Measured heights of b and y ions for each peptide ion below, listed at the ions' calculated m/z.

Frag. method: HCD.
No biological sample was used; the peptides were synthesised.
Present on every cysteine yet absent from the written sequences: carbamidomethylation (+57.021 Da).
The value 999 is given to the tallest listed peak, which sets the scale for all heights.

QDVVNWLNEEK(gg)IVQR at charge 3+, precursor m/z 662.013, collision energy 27
175.119 270 <y1>;
244.093 390 <b2>;
303.178 370 <y2>;
343.161 290 <b3>;
379.238 130 <y5^2+>;
402.246 649 <y3>;
443.759 90 <y6^2+>;
508.280 150 <y7^2+>;
515.330 559 <y4>;
556.273 100 <b5>;
565.302 430 <y8^2+>;
621.844 450 <y9^2+>;
714.883 649 <y10^2+>;
742.352 170 <b6>;
757.468 380 <y5>;
771.905 979 <y11^2+>;
821.439 579 <y12^2+>;
841.431 40 <b13^2+>;
855.436 60 <b7>;
870.973 250 <y13^2+>;
886.510 360 <y6>;
928.487 90 <y14^2+>;
969.479 50 <b8>;
1015.553 380 <y7>;
1129.596 999 <y8>;
1242.680 210 <y9>

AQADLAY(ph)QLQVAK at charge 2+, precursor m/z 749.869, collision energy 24
147.113 120 <y1>;
200.103 999 <b2>;
218.150 300 <y2>;
271.140 390 <b3>;
317.218 280 <y3>;
386.167 340 <b4>;
445.277 230 <y4>;
499.251 310 <b5>;
500.747 30 <y8^2+>;
557.289 130 <y9^2+>;
558.361 140 <y5>;
570.288 200 <b6>;
614.802 40 <y10^2+>;
650.321 310 <y11^2+>;
686.420 210 <y6>;
714.350 90 <y12^2+>;
813.318 80 <b7>;
929.449 739 <y7>;
941.376 70 <b8>;
1000.486 989 <y8>;
1054.460 110 <b9>;
1113.570 460 <y9>;
1182.519 100 <b10>;
1228.597 519 <y10>;
1281.588 130 <b11>;
1299.634 829 <y11>;
1352.625 50 <b12>

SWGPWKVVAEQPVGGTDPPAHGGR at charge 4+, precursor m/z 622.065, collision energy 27
175.119 40 <y1>;
274.119 230 <b2>;
289.162 60 <y3>;
297.659 50 <y6^2+>;
331.140 30 <b3>;
341.165 20 <y11^3+>;
346.185 999 <y7^2+>;
403.699 30 <y8^2+>;
406.539 280 <y13^3+>;
426.221 40 <y4>;
454.223 20 <y9^2+>;
470.756 20 <b8^2+>;
482.733 70 <y10^2+>;
497.258 30 <y5>;
506.274 30 <b9^2+>;
511.244 410 <y11^2+>;
560.778 120 <y12^2+>;
570.795 70 <b10^2+>;
594.311 140 <y6>;
609.305 969 <y13^2+>;
634.825 60 <b11^2+>;
673.334 30 <y14^2+>;
683.351 20 <b12^2+>;
691.363 669 <y7>;
733.032 20 <b21^3+>;
738.047 60 <y22^3+>;
742.367 40 <b6>;
789.907 30 <b15^2+>;
806.390 60 <y8>;
822.908 20 <y17^2+>;
840.431 30 <b16^2+>;
841.436 80 <b7>;
872.442 10 <y18^2+>;
897.944 10 <b17^2+>;
907.438 20 <y9>;
940.504 120 <b8>;
964.460 30 <y10>;
1011.541 120 <b9>;
1021.481 140 <y11>;
1029.529 20 <y20^2+>;
1030.515 10 <b20^2+>;
1140.584 90 <b10>;
1268.642 150 <b11>

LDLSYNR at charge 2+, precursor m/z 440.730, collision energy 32
175.119 190 <y1>;
229.118 380 <b2>;
289.162 60 <y2>;
342.202 10 <b3>;
452.225 310 <y3>;
539.257 879 <y4>;
652.341 999 <y5>;
767.368 699 <y6>

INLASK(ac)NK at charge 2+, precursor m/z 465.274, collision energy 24
147.113 60 <y1>;
228.134 909 <b2>;
261.156 70 <y2>;
341.218 230 <b3>;
351.711 50 <y6^2+>;
408.732 50 <y7^2+>;
412.255 50 <b4>;
431.261 80 <y3>;
518.293 629 <y4>;
589.330 849 <y5>;
702.414 999 <y6>;
816.457 539 <y7>

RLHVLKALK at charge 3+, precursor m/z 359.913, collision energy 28
147.113 250 <y1>;
204.129 270 <b3^2+>;
253.664 110 <b4^2+>;
260.197 110 <y2>;
270.192 130 <b2>;
286.710 30 <y5^2+>;
310.206 20 <b5^2+>;
331.234 200 <y3>;
336.244 80 <y6^2+>;
374.253 90 <b6^2+>;
404.774 20 <y7^2+>;
407.251 999 <b3>;
409.772 380 <b7^2+>;
459.329 250 <y4>;
466.314 80 <b8^2+>;
506.320 290 <b4>;
572.413 320 <y5>;
619.404 240 <b5>;
671.481 70 <y6>;
747.499 50 <b6>;
818.536 60 <b7>

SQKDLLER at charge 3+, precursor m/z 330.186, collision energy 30
175.119 529 <y1>;
209.126 40 <y3^2+>;
216.098 110 <b2>;
230.114 30 <b4^2+>;
304.162 999 <y2>;
344.193 20 <b3>;
387.229 70 <y6^2+>;
417.246 629 <y3>;
459.220 260 <b4>;
530.330 200 <y4>;
572.304 100 <b5>;
645.357 300 <y5>;
773.452 10 <y6>

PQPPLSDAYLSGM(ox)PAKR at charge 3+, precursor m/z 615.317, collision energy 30
175.119 40 <y1>;
226.119 380 <b2>;
236.156 10 <y4^2+>;
381.700 40 <y7^2+>;
438.242 20 <y8^2+>;
471.304 80 <y4>;
519.774 10 <y9^2+>;
533.308 20 <b5>;
656.322 30 <y12^2+>;
675.361 60 <y6>;
712.864 30 <y13^2+>;
761.390 140 <y14^2+>;
762.393 170 <y7>;
806.404 80 <b8>;
809.917 999 <y15^2+>;
875.477 60 <y8>;
969.468 50 <b9>;
1109.577 20 <y10>

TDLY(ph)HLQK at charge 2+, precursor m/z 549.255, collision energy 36
147.113 729 <y1>;
217.082 999 <b2>;
275.171 290 <y2>;
330.166 170 <b3>;
384.676 90 <y5^2+>;
388.255 350 <y3>;
441.218 410 <y6^2+>;
498.731 340 <y7^2+>;
525.314 579 <y4>;
573.196 190 <b4>;
710.255 330 <b5>;
768.344 939 <y5>;
823.339 260 <b6>;
881.428 579 <y6>;
951.397 80 <b7>;
996.455 270 <y7>

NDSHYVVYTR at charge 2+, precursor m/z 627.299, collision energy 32
175.119 111 <y1>;
230.077 166 <b2>;
276.167 55 <y2>;
317.109 44 <b3>;
439.230 189 <y3>;
454.168 233 <b4>;
469.248 389 <y7^2+>;
512.764 355 <y8^2+>;
538.298 355 <y4>;
570.278 122 <y9^2+>;
617.231 166 <b5>;
637.367 677 <y5>;
716.300 111 <b6>;
800.430 999 <y6>;
815.368 67 <b7>;
937.489 211 <y7>;
978.432 22 <b8>;
1024.521 122 <y8>;
1139.548 11 <y9>